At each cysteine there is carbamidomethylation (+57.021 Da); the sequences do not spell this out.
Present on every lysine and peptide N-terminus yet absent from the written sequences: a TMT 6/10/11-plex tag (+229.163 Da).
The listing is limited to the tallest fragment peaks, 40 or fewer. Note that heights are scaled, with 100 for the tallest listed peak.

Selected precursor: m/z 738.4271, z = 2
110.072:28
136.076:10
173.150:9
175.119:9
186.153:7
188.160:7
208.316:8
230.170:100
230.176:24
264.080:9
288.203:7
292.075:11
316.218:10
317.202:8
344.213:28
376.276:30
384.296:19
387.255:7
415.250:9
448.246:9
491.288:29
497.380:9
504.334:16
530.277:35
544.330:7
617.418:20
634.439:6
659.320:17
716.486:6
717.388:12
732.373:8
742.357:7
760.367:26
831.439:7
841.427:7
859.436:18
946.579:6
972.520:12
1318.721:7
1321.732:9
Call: NADETVLQK (secure, 99%)
Modified residues: only the fixed ones | Calculated monoisotopic mass: 1474.8397 Da | Precursor mass error: -0.0 ppm | Matched intensity: 60% | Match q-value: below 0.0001 | Order not fixed by the main ion series: none
Identified fragments: 230.170: intact tag; 530.277: b3; 376.276: y1; 344.213: b1; 760.367: b5; 617.418: y3; 859.436: b6; 659.320: b4; 504.334: y2; 972.520: b7; 316.218: a1; 415.250: b2; 732.373: a5; 387.255: a2; 831.439: a6; 841.427: b6-H2O; 742.357: b5-H2O; 946.579: y6; 716.486: y4

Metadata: The sample comes from Homo sapiens. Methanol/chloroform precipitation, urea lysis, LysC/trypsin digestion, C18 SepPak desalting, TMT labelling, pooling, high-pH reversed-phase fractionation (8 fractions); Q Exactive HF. Conditions of this sample: run type: fraction series; material: cells; fraction: 3. Protease: trypsin. Peptides were fragmented with HCD and the spectra were recorded on Q Exactive HF.